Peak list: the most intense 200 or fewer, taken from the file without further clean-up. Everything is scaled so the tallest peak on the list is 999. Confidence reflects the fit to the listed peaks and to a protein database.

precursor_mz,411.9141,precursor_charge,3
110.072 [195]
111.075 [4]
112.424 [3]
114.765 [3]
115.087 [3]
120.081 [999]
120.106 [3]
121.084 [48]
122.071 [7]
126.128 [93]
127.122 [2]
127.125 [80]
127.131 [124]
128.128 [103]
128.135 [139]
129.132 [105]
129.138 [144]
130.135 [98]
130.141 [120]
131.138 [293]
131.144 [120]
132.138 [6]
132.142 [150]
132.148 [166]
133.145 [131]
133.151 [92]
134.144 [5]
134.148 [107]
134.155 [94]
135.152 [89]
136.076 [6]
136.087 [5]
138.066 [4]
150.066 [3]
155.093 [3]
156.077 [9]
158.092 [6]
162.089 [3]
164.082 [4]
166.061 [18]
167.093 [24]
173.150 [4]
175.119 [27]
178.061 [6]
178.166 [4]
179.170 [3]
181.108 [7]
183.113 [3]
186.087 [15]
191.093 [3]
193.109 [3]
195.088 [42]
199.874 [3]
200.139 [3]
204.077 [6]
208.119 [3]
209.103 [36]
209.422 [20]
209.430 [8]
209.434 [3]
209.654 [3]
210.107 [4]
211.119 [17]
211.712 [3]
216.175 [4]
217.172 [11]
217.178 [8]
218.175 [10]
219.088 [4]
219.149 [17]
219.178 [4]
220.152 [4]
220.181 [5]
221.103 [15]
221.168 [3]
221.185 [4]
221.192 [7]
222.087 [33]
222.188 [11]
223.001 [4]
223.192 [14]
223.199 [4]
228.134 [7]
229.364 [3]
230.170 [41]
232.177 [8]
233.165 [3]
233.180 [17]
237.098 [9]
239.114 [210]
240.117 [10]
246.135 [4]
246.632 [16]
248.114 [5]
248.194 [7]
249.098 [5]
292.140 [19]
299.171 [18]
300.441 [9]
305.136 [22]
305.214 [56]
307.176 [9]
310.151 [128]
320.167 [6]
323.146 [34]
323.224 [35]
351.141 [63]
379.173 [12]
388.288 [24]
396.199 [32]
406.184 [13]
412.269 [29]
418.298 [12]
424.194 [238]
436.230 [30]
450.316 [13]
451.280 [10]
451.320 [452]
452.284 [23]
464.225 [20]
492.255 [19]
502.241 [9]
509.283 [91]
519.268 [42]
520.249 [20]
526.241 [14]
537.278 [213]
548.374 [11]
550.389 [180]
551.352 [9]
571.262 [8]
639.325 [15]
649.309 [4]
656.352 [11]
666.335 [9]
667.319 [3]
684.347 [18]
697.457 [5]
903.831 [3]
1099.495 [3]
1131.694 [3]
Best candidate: THANLFVK[TMTpro]
Probability correct: 99%
Elemental formula: C51[13C]7H93N13[15N]2O14
Monoisotopic mass: 1232.7202 Da
Precursor mass error: +0.2 ppm
Share of listed intensity explained: 86%
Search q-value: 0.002
From protein: Titin (TTN, Q8WZ42)
Location: 13201-13208
Species: Homo sapiens
Observed mass: 1232.720 Da
Stretches of unproven order: T1-H2
Fragment assignments: 110.07 -> imm. H | 111.08 -> imm. H iso1 | 120.08 -> imm. F | 121.08 -> imm. F iso1 | 126.13 -> tag reporter | 127.12 -> tag reporter | 127.13 -> tag reporter | 127.13 -> tag reporter | 128.13 -> tag reporter | 128.14 -> tag reporter | 129.13 -> tag reporter | 129.14 -> tag reporter | 130.14 -> tag reporter | 130.14 -> tag reporter | 131.14 -> tag reporter | 131.14 -> tag reporter | 132.14 -> tag reporter | 132.14 -> tag reporter | 132.15 -> tag reporter | 133.15 -> tag reporter | 133.15 -> tag reporter | 134.14 -> tag reporter | 134.15 -> tag reporter | 134.16 -> tag reporter | 135.15 -> tag reporter | 158.09 -> AN-CO internal | 181.11 -> HA-CO internal | 186.09 -> AN internal | 200.14 -> NL-CO internal | 209.10 -> HA internal | 211.12 -> a2 | 221.10 -> b2-H2O | 228.13 -> NL internal | 239.11 -> b2 | 240.12 -> b2 iso1 | 292.14 -> b3-H2O | 299.17 -> ANL internal | 305.21 -> cleaved tag | 310.15 -> b3 | 323.15 -> HAN internal | 396.20 -> a4 | 406.18 -> b4-H2O | 424.19 -> b4 | 436.23 -> HANL internal | 451.32 -> y1 | 509.28 -> a5 | 519.27 -> b5-H2O | 520.25 -> b5-NH3 | 537.28 -> b5 | 550.39 -> y2 | 656.35 -> a6 | 666.34 -> b6-H2O | 667.32 -> b6-NH3 | 684.35 -> b6 | 697.46 -> y3

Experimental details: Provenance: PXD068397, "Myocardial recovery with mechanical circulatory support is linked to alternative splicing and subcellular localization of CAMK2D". The sample derives from Homo sapiens. Digestion was done with trypsin. Instrument = Q Exactive HF-X. These are deconvoluted peaks, so an ion of higher charge, the precursor included, can appear at its 1+ m/z.